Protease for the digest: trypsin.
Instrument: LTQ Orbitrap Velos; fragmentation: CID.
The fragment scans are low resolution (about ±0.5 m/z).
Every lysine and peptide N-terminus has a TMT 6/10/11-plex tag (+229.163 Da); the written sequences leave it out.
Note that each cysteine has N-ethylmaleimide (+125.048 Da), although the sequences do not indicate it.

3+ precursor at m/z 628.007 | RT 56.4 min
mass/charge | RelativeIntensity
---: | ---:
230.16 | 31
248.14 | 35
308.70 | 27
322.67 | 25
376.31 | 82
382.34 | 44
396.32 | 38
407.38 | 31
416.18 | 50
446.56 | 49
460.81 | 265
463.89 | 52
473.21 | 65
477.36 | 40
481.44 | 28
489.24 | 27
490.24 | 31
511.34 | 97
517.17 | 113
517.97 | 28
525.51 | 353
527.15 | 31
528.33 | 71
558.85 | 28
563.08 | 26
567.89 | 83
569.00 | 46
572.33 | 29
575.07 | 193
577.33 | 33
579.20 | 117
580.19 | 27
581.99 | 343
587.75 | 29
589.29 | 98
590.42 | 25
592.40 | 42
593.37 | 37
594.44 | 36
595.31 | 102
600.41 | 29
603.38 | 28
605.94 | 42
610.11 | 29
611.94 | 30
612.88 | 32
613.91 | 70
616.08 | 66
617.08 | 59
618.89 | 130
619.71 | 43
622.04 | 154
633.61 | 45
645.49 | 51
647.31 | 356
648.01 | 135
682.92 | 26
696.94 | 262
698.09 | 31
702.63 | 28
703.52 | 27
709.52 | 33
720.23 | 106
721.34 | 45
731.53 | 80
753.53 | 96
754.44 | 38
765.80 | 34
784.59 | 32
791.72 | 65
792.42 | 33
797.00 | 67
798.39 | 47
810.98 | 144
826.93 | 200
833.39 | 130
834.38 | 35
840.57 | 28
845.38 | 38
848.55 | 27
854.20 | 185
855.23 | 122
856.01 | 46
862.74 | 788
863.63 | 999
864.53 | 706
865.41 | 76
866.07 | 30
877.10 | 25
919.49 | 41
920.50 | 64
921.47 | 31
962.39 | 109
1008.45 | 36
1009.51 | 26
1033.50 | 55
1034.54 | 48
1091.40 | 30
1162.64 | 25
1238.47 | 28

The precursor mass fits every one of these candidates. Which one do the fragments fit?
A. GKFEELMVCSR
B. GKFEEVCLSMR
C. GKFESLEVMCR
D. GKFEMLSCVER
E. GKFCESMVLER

Select A (GKFEELMVCSR). Matched b and y fragment ions: 22 for A, 15 for B, 13 for C, 13 for D and 11 for E.

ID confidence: firm
Assigned peaks: {"490.24": "y3", "589.29": "y4", "720.23": "y5", "833.39": "y6", "962.39": "y7", "1091.40": "y8", "1238.47": "y9", "798.39": "y10^2", "920.50": "b4", "460.81": "b4^2", "525.51": "b5^2", "1162.64": "b6", "581.99": "b6^2", "647.31": "b7^2", "696.94": "b8^2", "810.98": "b9^2", "854.20": "b10^2", "622.04": "prec-H2O^3", "590.42": "y4 isotope", "721.34": "y5 isotope", "834.38": "y6 isotope", "921.47": "b4 isotope"}